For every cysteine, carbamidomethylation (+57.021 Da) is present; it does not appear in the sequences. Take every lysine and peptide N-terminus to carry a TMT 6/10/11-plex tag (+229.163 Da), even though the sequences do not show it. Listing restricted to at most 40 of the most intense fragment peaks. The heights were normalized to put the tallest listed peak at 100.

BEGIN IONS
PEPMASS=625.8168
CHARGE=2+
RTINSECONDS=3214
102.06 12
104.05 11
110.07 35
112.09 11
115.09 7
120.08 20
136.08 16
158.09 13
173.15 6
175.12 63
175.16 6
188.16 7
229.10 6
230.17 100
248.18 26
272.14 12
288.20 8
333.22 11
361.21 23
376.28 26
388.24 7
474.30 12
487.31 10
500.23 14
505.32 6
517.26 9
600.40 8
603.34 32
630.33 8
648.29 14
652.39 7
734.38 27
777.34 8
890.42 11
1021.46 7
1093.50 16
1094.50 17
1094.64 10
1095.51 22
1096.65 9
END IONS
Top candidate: MIEMPMNR
Certainty: 99%
Mods: only the fixed ones | Chemical formula: C49[13C]4H92N13[15N]O14S3 | Precursor mass error: +0.5 ppm | Explained intensity: 57% | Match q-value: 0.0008 | Protein's organism: Oreochromis niloticus | Observed mass: 1249.619 Da | Order not shown by the fragments: P5-N7
Interpreted peaks: Imm-E at 102.06; Imm-M at 104.05; Imm-R-NH3 at 112.09; y1-NH3 at 158.09; y1 at 175.12; intact tag at 230.17; y2-NH3 at 272.14; a1 at 333.22; b1 at 361.21; b2 at 474.30; y4-NH3 at 500.23; y4 at 517.26; b3 at 603.34; y5 at 648.29; b4 at 734.38; y6 at 777.34; y7 at 890.42

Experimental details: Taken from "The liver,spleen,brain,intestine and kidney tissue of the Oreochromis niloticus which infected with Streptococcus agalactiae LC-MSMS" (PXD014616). The sample analysed here came from Oreochromis niloticus niloticus. The sample: fraction: 5. For digestion, trypsin was used. Instrument: Q Exactive, HCD.